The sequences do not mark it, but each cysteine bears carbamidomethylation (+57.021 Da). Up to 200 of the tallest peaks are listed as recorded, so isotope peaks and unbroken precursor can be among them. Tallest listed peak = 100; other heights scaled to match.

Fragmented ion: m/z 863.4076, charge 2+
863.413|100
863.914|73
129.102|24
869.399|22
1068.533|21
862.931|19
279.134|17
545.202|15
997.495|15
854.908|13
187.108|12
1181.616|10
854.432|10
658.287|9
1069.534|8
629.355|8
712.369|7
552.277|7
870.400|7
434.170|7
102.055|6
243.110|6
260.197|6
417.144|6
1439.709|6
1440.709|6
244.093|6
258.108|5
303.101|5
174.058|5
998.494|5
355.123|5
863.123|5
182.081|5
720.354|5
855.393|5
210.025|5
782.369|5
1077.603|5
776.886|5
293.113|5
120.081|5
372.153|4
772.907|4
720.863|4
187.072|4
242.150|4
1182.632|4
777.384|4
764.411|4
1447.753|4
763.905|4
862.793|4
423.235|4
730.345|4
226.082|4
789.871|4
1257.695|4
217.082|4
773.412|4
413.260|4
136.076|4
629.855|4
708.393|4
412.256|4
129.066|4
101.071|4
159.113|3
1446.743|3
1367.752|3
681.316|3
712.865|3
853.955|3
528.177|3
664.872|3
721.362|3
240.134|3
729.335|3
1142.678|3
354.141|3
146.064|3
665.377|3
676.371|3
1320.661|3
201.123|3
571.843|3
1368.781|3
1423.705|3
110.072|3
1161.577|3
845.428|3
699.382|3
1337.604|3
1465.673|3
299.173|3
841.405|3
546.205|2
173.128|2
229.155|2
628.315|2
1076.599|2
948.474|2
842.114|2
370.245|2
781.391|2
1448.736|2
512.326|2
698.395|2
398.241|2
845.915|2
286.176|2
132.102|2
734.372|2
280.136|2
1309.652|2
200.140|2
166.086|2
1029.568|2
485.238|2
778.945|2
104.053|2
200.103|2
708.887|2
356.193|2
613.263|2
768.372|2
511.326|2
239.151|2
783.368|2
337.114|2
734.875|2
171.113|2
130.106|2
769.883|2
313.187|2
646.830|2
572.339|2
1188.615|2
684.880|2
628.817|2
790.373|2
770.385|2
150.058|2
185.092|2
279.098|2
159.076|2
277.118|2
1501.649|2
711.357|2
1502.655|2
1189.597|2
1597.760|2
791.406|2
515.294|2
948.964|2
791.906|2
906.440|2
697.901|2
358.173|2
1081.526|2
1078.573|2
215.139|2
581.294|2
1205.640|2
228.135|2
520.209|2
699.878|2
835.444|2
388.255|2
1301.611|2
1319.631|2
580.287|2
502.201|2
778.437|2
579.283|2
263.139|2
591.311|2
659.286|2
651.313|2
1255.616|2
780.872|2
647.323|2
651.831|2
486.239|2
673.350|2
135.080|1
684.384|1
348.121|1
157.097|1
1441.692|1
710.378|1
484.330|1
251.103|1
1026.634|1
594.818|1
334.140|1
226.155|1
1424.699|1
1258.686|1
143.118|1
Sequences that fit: {"[Acetyl]-MENQLAKSTEERTF": "very high"}
Elemental formula: C72H116N20O27S
Calculated mass: 1724.8039 Da
Precursor mass error: -1.9 ppm
Share of listed intensity explained: 45%
Bonds covered: 13 of 13
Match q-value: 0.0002
Protein: Peroxisomal carnitine O-octanoyltransferase (CROT, Q9UKG9)
Species: Homo sapiens
Matched peaks: [(101.071, "Imm-Q"), (102.055, "Imm-E"), (104.053, "Imm-M"), (120.081, "Imm-F"), (146.064, "a_1+"), (166.086, "y_1+"), (174.058, "b_1+"), (303.101, "b_2+"), (313.187, "internal-QLA"), (354.141, "internal-ENQ-H2O"), (356.193, "internal-NQL"), (372.153, "internal-ENQ"), (417.144, "b_3+"), (423.235, "y_3+"), (485.238, "internal-ENQL"), (528.177, "b_4-NH3+"), (545.202, "b_4+"), (546.205, "b_4+ M+1"), (552.277, "y_4+"), (591.311, "y_10++"), (646.830, "y_11-NH3++"), (658.287, "b_5+"), (659.286, "b_5+ M+1"), (681.316, "y_5+"), (712.369, "y_12++"), (712.865, "y_12++ M+1"), (730.345, "b_12++"), (768.372, "y_13-NH3++"), (776.886, "y_13++"), (777.384, "y_13++ M+1"), (780.872, "b_13++"), (782.369, "y_6+"), (783.368, "y_6+ M+1"), (863.413, "p++"), (863.914, "p++ M+1"), (869.399, "y_7+"), (870.400, "y_7+ M+1"), (997.495, "y_8+"), (998.494, "y_8+ M+1"), (1068.533, "y_9+"), (1069.534, "y_9+ M+1"), (1181.616, "y_10+"), (1423.705, "y_12+"), (1424.699, "y_12+ M+1")]

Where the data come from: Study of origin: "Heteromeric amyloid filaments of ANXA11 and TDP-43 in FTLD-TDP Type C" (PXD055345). The sample is from Homo sapiens. Recorded for this sample: material: prefrontal cortex, sarkosyl-insoluble filament extract; clinical group: FTLD-TDP type C; extract: sarkosyl-insoluble, chymotrypsin digest; fraction: 3. Digestion: chymotrypsin. The instrument was Q Exactive Plus, and the fragmentation method was HCD.